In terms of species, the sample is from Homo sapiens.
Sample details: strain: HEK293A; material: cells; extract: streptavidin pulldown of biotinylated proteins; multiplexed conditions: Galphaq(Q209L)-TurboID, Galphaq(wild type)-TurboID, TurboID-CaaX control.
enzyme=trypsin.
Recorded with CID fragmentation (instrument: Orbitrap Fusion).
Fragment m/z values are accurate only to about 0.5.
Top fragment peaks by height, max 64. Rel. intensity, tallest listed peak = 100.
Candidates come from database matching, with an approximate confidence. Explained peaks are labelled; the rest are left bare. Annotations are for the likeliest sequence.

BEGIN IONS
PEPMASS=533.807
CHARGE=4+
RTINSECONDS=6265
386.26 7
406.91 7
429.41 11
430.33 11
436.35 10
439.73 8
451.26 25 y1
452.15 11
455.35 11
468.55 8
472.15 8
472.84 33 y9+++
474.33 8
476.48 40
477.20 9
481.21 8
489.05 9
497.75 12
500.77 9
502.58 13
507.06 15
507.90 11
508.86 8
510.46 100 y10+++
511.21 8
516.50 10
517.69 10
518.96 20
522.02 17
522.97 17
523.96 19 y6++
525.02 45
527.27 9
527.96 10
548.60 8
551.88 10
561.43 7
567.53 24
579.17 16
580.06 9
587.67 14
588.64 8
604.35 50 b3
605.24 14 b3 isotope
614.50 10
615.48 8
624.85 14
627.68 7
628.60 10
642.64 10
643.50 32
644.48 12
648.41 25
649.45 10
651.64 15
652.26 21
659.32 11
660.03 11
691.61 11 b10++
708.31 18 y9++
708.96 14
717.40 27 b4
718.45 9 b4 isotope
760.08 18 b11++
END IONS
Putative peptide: [TMTpro]-ALDILQQHASHYK[TMTpro] (99%)
Modified residues: a TMTpro tag on the N-terminus and a TMTpro tag on K13; Monoisotopic mass: 2131.2035 Da; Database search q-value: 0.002; From protein: Zinc finger protein 609 (ZNF609, O15014); Organism: Homo sapiens; Neutral mass: 2131.199 Da; Stretches of unproven order: A1-D3, L5-Q7, H8-S10